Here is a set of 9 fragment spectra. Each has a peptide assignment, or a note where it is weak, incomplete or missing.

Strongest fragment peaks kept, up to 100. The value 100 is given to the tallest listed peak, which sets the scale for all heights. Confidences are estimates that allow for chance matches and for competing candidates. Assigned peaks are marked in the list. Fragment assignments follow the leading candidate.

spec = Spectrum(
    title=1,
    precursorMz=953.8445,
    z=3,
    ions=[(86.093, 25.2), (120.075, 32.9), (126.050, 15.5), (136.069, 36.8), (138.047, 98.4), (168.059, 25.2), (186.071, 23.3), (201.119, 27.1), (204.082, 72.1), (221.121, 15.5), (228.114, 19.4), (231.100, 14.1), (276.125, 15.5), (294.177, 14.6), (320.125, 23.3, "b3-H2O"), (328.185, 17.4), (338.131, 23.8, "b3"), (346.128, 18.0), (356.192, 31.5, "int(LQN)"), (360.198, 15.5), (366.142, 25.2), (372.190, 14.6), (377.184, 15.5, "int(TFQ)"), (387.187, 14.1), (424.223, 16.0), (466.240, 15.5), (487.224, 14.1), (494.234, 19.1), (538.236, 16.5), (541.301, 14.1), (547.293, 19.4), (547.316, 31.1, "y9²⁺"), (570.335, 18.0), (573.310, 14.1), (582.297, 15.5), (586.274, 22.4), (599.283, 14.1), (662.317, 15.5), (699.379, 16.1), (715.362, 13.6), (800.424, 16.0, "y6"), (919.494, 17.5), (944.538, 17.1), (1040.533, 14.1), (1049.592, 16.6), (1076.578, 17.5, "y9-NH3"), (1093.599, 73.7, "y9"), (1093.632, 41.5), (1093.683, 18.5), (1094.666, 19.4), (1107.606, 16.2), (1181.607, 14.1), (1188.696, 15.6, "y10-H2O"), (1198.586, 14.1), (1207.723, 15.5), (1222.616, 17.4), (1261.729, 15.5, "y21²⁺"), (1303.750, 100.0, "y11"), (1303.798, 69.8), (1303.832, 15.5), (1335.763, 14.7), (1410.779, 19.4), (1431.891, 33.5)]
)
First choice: SSYFTFQLQNIVKPLPPVYLTFTR (possible, 60%)
Neutral mass: 2858.512 Da

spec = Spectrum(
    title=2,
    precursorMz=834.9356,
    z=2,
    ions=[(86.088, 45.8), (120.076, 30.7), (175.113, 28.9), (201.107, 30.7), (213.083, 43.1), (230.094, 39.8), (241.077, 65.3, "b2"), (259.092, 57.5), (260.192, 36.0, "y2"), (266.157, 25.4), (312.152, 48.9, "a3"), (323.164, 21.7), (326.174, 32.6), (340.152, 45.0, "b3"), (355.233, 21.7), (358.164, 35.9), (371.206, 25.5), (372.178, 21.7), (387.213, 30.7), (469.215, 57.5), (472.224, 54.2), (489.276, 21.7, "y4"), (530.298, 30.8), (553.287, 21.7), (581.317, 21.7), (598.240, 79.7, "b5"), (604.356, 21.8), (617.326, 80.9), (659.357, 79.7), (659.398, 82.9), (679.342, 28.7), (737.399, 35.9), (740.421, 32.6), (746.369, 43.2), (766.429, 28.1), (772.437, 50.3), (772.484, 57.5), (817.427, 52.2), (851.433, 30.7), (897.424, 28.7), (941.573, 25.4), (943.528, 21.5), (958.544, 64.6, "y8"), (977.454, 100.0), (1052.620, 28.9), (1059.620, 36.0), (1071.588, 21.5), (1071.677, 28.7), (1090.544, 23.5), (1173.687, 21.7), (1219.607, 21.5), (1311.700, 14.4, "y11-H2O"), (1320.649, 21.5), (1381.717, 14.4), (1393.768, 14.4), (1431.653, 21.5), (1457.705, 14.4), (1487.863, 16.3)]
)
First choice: (-17.03)-QEVEELWIGLNDLK (probable, 90%)
Intensity explained: 18%
Neutral mass: 1667.857 Da

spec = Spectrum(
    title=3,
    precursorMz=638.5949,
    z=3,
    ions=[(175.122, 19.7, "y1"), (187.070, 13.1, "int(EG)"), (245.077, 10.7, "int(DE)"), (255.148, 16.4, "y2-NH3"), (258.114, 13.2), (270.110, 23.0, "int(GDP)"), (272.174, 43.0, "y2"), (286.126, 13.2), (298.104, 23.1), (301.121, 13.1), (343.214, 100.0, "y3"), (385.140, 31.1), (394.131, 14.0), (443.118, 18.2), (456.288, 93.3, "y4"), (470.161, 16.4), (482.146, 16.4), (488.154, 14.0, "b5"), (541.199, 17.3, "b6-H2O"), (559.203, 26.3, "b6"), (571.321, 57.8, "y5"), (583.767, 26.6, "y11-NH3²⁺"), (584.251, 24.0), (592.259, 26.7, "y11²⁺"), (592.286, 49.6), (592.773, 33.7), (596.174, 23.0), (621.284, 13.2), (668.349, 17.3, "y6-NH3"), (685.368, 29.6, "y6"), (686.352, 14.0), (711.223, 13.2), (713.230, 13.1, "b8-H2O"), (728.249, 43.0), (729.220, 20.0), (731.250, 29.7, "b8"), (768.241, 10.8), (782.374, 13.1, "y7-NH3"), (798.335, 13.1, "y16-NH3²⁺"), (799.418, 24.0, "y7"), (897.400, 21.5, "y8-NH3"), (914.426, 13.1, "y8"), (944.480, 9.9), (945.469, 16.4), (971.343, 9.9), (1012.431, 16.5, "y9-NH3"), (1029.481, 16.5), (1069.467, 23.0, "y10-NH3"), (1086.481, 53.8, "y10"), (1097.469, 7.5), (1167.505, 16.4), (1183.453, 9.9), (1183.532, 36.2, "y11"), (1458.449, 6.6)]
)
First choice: GDEGEAGDPGDDNNDIAPR (confident, 99%)
Intensity explained: 61%
Neutral mass: 1912.763 Da

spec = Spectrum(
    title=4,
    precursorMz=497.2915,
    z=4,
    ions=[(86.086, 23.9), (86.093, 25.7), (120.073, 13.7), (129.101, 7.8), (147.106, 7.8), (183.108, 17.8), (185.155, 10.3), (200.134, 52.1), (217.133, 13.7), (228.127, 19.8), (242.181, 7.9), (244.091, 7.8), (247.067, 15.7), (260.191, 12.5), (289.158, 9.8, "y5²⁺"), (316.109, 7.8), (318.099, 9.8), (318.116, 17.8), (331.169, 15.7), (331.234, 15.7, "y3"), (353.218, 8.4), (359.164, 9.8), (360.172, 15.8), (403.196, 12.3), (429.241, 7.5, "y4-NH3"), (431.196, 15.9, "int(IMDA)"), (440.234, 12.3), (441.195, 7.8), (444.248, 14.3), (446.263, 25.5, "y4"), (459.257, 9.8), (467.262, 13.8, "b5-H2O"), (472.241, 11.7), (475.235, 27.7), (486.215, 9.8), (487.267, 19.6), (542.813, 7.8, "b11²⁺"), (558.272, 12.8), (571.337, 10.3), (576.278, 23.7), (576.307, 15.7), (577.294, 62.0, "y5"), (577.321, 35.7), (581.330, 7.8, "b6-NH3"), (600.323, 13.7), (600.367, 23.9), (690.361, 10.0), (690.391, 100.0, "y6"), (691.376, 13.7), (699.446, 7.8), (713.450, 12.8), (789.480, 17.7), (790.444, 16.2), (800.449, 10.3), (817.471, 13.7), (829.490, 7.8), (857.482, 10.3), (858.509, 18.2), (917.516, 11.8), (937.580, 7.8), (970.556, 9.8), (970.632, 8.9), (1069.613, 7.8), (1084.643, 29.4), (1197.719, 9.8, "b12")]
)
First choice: NLGSLLKPGGFLVIMDALK (probable, 90%)
Intensity explained: 26%
Neutral mass: 1985.137 Da

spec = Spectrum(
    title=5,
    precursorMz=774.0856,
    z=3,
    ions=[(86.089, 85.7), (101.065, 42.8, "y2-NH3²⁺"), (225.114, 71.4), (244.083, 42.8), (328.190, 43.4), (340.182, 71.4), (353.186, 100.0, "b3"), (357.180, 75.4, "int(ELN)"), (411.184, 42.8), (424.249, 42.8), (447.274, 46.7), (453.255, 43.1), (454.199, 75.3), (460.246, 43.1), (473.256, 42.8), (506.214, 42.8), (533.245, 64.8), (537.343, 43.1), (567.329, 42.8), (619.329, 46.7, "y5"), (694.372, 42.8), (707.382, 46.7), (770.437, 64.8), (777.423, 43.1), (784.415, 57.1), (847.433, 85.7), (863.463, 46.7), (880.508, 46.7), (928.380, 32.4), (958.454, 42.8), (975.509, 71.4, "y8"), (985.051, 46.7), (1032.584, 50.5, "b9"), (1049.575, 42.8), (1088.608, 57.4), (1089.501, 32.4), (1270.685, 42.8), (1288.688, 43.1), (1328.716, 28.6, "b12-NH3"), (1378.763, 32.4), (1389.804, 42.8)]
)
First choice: (-17.03)-QIQPLELNLAELQDLLC(+57.02)QAK (probable, 90%)
Intensity explained: 20%
Neutral mass: 2319.235 Da

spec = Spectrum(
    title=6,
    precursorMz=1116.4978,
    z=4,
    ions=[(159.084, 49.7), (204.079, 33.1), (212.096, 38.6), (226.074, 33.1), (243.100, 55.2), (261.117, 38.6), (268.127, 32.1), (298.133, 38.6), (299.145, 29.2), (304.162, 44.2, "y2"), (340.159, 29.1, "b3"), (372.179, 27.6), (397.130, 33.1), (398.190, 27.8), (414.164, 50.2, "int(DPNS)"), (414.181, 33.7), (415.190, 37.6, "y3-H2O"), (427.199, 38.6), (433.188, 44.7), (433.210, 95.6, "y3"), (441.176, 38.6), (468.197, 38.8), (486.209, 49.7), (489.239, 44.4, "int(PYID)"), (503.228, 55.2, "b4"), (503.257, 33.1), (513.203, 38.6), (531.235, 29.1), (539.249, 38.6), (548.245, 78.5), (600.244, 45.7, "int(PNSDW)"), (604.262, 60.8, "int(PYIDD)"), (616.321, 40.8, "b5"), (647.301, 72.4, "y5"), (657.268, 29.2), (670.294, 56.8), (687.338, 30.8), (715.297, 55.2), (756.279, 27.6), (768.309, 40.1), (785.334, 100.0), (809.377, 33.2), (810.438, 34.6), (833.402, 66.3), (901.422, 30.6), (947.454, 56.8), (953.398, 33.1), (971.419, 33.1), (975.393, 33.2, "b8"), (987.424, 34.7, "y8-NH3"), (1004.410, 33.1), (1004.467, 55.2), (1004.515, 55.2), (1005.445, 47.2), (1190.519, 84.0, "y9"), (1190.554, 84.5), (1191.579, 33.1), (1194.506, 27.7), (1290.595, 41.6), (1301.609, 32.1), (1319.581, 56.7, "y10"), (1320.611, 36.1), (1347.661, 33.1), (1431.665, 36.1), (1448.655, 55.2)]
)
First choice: NQPYIDDEWSGLNGLSSADPNSDWNAPAEEWGNWVDEER (possible, 60%)
Neutral mass: 4461.962 Da

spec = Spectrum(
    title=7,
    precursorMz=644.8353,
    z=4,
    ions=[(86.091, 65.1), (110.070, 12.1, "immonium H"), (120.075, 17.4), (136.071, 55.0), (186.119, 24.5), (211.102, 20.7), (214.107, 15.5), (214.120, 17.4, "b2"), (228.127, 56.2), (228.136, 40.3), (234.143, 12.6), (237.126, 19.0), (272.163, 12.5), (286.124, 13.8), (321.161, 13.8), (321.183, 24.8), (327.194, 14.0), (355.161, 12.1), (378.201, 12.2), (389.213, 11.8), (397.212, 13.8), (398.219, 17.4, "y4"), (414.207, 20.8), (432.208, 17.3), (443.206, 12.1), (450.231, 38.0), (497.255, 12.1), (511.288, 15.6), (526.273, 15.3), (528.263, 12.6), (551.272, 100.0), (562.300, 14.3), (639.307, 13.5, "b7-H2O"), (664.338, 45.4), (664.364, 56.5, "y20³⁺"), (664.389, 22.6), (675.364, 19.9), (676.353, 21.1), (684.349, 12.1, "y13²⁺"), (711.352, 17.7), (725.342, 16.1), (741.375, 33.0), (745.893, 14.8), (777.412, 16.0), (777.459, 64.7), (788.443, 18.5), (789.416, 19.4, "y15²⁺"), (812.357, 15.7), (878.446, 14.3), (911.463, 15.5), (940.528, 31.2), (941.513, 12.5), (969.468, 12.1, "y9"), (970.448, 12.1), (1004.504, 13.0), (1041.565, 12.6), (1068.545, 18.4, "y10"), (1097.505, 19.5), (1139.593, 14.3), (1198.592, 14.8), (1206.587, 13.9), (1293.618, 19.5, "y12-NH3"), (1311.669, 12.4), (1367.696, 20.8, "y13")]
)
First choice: NVGESVAAALSPLGIEVDIDVEHGGK (probable, 90%)
Intensity explained: 15%
Neutral mass: 2575.312 Da

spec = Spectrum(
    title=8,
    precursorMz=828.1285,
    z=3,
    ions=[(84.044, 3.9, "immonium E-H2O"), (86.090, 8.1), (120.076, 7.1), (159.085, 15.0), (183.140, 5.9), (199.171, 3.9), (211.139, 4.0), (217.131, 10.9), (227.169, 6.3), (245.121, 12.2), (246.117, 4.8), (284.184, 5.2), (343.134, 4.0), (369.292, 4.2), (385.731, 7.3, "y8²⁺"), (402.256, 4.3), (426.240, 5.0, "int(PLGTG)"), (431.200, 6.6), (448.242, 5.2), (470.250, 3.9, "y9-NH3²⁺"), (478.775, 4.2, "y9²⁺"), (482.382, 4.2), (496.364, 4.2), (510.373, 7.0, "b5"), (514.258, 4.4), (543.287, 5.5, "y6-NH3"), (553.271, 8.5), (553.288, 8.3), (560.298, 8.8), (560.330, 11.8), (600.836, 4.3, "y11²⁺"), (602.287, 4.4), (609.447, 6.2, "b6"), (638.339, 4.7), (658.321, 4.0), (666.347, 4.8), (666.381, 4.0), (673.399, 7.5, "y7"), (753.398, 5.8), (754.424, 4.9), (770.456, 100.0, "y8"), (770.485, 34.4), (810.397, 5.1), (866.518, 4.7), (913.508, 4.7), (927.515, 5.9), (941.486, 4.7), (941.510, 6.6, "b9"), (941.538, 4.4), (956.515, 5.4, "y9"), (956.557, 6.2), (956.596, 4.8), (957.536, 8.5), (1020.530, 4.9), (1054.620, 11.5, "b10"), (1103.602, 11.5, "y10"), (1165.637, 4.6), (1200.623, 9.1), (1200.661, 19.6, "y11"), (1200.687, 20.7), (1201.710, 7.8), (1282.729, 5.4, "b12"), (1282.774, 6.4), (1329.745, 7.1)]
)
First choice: LLLGLVGDC(+57.02)LVEPFWPLGTGVAR (probable, 90%)
Intensity explained: 39%
Neutral mass: 2481.364 Da

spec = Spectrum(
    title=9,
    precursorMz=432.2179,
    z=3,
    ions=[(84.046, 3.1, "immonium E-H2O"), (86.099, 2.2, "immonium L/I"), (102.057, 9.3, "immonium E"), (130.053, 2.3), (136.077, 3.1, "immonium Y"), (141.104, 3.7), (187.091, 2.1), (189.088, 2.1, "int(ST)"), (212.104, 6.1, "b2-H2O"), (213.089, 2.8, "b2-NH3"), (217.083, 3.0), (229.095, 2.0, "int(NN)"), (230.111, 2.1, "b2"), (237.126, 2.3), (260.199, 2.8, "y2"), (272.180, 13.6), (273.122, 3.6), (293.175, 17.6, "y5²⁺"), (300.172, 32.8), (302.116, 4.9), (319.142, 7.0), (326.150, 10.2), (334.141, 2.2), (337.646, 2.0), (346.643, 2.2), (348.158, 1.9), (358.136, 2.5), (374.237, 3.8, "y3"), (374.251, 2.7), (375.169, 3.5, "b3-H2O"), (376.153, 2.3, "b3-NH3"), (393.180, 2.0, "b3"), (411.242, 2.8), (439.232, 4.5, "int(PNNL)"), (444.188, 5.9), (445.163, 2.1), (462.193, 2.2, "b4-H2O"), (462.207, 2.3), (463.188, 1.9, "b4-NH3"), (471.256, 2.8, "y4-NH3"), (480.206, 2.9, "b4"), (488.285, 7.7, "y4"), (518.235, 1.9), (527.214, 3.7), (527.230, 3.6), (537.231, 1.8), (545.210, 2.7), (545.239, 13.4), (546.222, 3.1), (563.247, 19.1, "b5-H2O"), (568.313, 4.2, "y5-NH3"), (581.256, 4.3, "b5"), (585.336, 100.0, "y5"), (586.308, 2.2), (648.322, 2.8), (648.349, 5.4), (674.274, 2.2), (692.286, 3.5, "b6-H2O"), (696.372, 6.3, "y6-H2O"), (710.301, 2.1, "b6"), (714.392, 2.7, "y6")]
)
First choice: QTYSTEPNNLK (confident, 99%)
Intensity explained: 60%
Neutral mass: 1293.632 Da

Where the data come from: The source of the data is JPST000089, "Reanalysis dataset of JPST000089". Organism of origin: Homo sapiens. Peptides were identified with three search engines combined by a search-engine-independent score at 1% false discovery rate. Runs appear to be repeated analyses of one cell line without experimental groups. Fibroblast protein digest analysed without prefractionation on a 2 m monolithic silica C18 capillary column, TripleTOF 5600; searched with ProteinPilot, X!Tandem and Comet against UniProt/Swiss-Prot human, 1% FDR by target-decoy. Proteins were proteolysed with trypsin. MS used: TripleTOF 5600.